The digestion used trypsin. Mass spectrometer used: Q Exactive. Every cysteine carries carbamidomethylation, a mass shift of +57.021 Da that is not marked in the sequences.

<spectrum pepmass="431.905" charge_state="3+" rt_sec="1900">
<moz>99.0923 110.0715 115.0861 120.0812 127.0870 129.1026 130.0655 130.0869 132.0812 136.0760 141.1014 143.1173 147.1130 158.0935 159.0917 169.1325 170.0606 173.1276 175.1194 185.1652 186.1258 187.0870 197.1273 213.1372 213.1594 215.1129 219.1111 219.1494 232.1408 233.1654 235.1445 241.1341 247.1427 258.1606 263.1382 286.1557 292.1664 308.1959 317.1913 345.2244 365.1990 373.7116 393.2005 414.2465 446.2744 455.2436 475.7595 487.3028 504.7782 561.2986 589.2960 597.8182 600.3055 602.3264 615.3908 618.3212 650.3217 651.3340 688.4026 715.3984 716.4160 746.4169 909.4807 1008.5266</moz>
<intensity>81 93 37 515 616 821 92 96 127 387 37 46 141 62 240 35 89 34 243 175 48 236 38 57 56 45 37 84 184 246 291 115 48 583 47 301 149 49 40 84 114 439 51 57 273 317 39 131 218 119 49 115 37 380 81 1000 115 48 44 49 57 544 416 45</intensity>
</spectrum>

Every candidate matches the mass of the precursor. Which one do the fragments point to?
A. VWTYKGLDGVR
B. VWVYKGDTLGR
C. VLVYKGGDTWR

Candidate B, VWVYKGDTLGR.

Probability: 99%
Matched peaks: {"imm(Y)": 136.0760, "y1-NH3": 158.0935, "imm(W)": 159.0917, "y1": 175.1194, "internal-KG": 186.1258, "y2-NH3": 215.1129, "y2": 232.1408, "internal-VY-CO": 235.1445, "a2": 258.1606, "internal-VY": 263.1382, "b2": 286.1557, "internal-YK": 292.1664, "y3": 345.2244, "y7-NH3++": 365.1990, "y7++": 373.7116, "y4": 446.2744, "y8++": 455.2436, "y9++": 504.7782, "y5": 561.2986, "y10++": 597.8182, "y6-H2O": 600.3055, "y6": 618.3212, "b6-H2O": 715.3984, "y7": 746.4169, "y8": 909.4807}